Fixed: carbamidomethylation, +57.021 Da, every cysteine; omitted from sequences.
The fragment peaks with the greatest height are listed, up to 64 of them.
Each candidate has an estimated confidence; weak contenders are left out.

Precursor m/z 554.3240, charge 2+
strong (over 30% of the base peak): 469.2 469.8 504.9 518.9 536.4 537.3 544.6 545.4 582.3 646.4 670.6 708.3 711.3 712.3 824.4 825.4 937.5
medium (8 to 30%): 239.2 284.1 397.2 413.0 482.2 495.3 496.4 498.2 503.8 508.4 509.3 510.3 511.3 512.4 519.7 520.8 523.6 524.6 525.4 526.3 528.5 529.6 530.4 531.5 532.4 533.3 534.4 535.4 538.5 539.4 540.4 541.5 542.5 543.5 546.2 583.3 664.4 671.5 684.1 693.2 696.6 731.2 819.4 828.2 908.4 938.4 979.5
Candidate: VAIIESYKGK [very strong, 99%]
PTMs: none
Molecular formula: C51H86N12O15
Calculated monoisotopic mass: 1106.6336 Da
Share of listed intensity explained: 39%
Bond coverage: 6 of 9
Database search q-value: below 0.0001
Organism: Mus musculus
Order not shown by the fragments: Y7-K10
Peaks accounted for:
- y(4), 495.3
- y(5), 582.3
- y(6), 711.3
- y(7), 824.4
- y(8), 937.5
- y(8) 2+, 469.2
- y(9) 2+, 504.9
- b(3), 284.1
- b(4), 397.2
- b(5), 526.3
- prec-H2O 2+, 545.4
- y(5) isotope, 583.3
- y(6) isotope, 712.3
- y(7) isotope, 825.4
- y(8) isotope, 938.4

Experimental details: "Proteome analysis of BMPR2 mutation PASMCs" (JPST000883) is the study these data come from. The specimen is from Mus musculus. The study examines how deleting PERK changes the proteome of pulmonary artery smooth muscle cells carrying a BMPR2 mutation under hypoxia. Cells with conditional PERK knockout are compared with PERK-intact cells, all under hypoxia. The enzyme used for digestion was trypsin. Acquisition instrument: Orbitrap Fusion ETD. Fragments were measured at unit resolution, so match them within 0.5 m/z.